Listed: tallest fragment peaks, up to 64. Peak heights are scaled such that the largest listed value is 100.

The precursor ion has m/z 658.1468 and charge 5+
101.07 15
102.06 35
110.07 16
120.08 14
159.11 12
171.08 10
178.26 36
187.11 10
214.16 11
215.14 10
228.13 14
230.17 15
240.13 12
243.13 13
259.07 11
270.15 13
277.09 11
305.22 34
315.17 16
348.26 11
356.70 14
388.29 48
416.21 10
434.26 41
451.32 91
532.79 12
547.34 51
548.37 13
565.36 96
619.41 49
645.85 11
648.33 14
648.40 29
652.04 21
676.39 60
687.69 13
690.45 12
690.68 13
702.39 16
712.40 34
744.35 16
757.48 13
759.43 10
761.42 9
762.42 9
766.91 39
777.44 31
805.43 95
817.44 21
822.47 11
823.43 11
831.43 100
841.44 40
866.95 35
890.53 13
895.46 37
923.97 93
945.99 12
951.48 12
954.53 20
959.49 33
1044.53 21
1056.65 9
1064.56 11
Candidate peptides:
  (tmtpro)-ELEEISERLEEAGGATSVQIEM(ox)NK(tmtpro): 99%
PTMs: a TMTpro tag on the N-terminus, oxidation on M22 and a TMTpro tag on K24; Theoretical neutral mass: 3285.6895 Da; Intensity explained: 73%; Cleavages seen: 17 of 23; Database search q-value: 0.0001; Neutral mass: 3285.698 Da; Stretches of unproven order: I5-R8, T16-Q19
Labelled peaks:
831.43 → b11²⁺
565.36 → y2
805.43 → b4
923.97 → b14²⁺
451.32 → y1
676.39 → b3
547.34 → b2
434.26 → b1
841.44 → y4
766.91 → b10²⁺
895.46 → b13²⁺
102.06 → Imm-E
866.95 → b12²⁺
305.22 → intact tag
712.40 → y3
959.49 → b15²⁺
777.44 → y4-CH4SO
648.40 → y3-CH4SO
1044.53 → b17-H2O²⁺
954.53 → y5
315.17 → internal SVQ
702.39 → b9²⁺
101.07 → Imm-Q
228.13 → internal VQ
356.70 → y3²⁺
890.53 → y5-CH4SO
243.13 → internal LE
159.11 → internal SV-CO
532.79 → y6-H2O²⁺
823.43 → y4-H2O
645.85 → b8²⁺
277.09 → internal EM(ox)
259.07 → internal EM(ox)-H2O
187.11 → internal SV
416.21 → internal TSVQ
215.14 → internal LE-CO

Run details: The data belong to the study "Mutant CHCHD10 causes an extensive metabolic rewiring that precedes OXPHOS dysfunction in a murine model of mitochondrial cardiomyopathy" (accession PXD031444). This one is from Mus musculus. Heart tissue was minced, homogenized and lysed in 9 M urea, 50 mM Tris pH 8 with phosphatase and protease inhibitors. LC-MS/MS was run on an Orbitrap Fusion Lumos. Sample details: material: heart. Protease: trypsin. Mass spectrometer: Orbitrap Fusion Lumos. Fragmentation method: HCD.